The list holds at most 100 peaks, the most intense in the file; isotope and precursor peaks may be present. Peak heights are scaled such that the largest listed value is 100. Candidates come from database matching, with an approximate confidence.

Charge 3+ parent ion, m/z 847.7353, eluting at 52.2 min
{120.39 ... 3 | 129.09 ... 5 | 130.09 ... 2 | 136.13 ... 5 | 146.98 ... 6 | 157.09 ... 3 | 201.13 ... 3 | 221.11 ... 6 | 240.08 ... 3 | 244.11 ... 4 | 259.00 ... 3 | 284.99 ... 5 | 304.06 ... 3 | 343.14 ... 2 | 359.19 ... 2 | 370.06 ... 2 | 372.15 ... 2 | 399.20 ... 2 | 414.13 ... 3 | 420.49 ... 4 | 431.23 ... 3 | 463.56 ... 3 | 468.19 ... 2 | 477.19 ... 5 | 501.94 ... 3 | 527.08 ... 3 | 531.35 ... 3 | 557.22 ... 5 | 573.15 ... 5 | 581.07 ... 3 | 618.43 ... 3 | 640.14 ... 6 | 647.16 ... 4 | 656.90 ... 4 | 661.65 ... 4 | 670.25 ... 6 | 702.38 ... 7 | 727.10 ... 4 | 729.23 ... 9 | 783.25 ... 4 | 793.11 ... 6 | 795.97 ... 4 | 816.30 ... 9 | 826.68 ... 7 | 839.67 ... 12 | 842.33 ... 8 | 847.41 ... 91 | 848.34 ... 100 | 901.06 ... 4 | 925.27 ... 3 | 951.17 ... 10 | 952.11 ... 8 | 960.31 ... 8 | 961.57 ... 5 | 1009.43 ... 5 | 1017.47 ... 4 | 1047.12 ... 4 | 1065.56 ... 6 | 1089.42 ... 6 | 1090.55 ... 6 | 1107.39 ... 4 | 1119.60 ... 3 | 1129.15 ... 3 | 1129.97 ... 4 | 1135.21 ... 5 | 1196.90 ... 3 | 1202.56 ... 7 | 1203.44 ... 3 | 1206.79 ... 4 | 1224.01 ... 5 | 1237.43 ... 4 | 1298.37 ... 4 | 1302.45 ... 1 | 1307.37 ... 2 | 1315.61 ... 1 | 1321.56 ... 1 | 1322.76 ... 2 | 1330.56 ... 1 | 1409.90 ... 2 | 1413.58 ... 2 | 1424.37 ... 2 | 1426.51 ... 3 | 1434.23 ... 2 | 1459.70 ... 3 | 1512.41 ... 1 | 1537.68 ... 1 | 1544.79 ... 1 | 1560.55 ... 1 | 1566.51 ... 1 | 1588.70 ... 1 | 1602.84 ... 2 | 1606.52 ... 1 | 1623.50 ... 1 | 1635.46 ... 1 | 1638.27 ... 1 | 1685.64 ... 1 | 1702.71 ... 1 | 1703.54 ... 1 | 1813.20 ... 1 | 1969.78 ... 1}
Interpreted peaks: y1-H2O+ 129.09; y1+ 146.98; b2+ 284.99; y3-NH3+ 414.13; y3+ 431.23; b8++ 477.19; b4+ 527.08; y5+ 573.15; b5+ 640.14; b11++ 670.25; y6+ 702.38; b12++ 727.10; a8+ 925.27; y16++ 951.17; y8+ 960.31; y9+ 1089.42; y19++ 1129.15; y10+ 1202.56; y10+ M+1 1203.44; b11-H2O+ 1321.56; y11+ 1330.56; y12+ 1459.70; y13+ 1588.70
Proposed sequence: M(+15.99)HQNIAELEEQLEEEEAARQK
Conf.: secure, 99%
Matched intensity: 19% | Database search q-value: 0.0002 | Taxon: Xenopus laevis | Measured neutral mass: 2540.184 Da | Stretches of unproven order: M1-H2, Q3-N4, A6-L8, R19-Q20

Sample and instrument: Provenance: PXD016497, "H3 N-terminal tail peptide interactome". Source species: Xenopus laevis. The sample: material: egg extract; extract: biotinylated H3.3 N-terminal tail peptide pull-down, streptavidin beads. Digestion protease: trypsin. Spectra from Orbitrap Fusion, fragmentation method HCD. Expect fragment mass errors of up to 0.5 m/z.